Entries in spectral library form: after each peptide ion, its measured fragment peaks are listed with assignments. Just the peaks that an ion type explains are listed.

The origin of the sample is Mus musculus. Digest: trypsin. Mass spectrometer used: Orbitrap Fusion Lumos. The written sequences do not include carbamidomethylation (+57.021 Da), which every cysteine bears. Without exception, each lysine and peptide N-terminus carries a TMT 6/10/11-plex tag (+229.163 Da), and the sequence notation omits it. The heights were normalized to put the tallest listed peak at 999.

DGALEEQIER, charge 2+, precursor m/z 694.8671
175.119   999 y1; 230.171   379 tag ion
345.197   316 b1; 473.255   517 b3
586.341   586 b4; 674.345   447 y5
715.383   700 b5; 844.425   864 b6
944.490   320 a7; 972.484   566 b7
1044.531   604 y9
Confidence: 99%

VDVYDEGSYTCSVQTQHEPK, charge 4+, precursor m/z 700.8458
133.043   37 C(cam) immonium; 136.076   735 Y immonium
230.171   186 tag ion; 245.077   91 internal DE
262.086   43 internal TC; 265.119   34 internal YT
267.109   45 internal HE; 279.098   58 internal YD
301.245   48 a1; 329.240   78 b1
370.220   38 y4++; 376.277   133 y1
444.267   494 b2; 473.330   999 y2
515.340   59 a3; 539.797   35 y7-H2O++
540.292   36 y7-NH3++; 543.336   453 b3
584.362   114 y3-H2O; 602.373   148 y3
641.853   53 y9++; 678.404   48 a4
706.399   235 b4; 721.869   49 y10++
722.370   51 y10++ iso1; 739.432   154 y4
772.393   47 y11++; 772.894   57 y11++ iso1
821.426   535 b5; 850.465   45 y5-NH3
950.469   96 b6; 968.538   70 y6
1007.491   95 b7; 1066.527   47 a8
1076.511   156 b8-H2O; 1094.522   80 b8
Confidence: 99%

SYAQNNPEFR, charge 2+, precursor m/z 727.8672
120.081   145 F immonium; 136.076   391 Y immonium
158.093   220 y1-NH3; 175.119   688 y1
227.103   235 internal PE; 230.171   999 tag ion
289.208   199 a1; 305.162   193 y2-NH3
317.203   395 b1; 322.188   697 y2
452.271   141 a2; 480.267   290 b2
531.257   295 y4-NH3; 548.284   232 y4
551.304   319 b3; 645.302   182 y5-NH3
679.362   383 b4; 793.405   290 b5
879.452   97 a6; 890.421   135 b6-NH3
904.432   213 y7; 907.448   396 b6
975.466   119 y8; 1138.526   143 y9
Confidence: 99%